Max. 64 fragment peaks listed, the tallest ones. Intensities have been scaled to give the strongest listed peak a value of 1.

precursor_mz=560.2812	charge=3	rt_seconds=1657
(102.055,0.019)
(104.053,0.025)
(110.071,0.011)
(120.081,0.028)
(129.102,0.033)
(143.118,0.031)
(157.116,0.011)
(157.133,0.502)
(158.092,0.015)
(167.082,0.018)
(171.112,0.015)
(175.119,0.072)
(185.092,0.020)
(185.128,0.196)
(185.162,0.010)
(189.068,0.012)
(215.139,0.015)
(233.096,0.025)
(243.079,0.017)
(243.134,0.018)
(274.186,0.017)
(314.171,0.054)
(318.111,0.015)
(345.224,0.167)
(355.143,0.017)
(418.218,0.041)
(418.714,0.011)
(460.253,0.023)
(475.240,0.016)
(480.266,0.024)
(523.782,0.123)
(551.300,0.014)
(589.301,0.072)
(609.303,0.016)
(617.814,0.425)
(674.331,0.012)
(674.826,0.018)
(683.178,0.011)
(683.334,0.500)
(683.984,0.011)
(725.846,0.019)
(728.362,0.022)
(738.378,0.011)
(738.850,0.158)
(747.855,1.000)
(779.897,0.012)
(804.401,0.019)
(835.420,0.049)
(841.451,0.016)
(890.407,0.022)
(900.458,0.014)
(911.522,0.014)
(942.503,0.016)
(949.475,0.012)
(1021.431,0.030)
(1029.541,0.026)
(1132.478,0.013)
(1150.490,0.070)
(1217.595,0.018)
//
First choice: AIEMGMSTLREDGLR [secure, 99%]
Mods: none | Molecular formula: C68H119N21O24S2 | Theoretical neutral mass: 1677.8178 Da | Error: +2.3 ppm | Explained intensity: 85% | Bond coverage: 9 of 14 | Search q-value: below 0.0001 | Neutral mass: 1677.822 Da | Residues whose order the peaks leave open: G5-M6, T8-E11, G13-L14
Peak annotations:
102.06,imm(E)
104.05,imm(M)
143.12,internal GL-CO
157.13,a2
158.09,y1-NH3
171.11,internal GL
175.12,y1
185.13,b2
189.07,internal MG
215.14,internal TL
243.13,internal IE
314.17,b3
318.11,internal EMG
345.22,y3
460.25,y4
480.27,y8++
523.78,y9++
609.30,y11-NH3++
617.81,y11++
674.33,y12-H2O++
674.83,y12-NH3++
683.33,y12++
728.36,y6-NH3
738.85,y13-H2O++
747.86,y13++
804.40,y14++
841.45,y7-NH3
942.50,y8-NH3
1029.54,y9-NH3
1217.60,y11-NH3

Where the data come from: In terms of species, the sample is from Akkermansia muciniphila ATCC BAA-835. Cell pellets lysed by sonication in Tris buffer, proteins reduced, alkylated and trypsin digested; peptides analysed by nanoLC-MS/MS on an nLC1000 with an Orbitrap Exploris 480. Sample details: strain: MucT (ATCC BAA-835); material: cells; medium: basal medium; treatment: vehicle control; time: 21 h. Digestion: trypsin. Mass spectrometer Orbitrap Exploris 480, fragmentation HCD.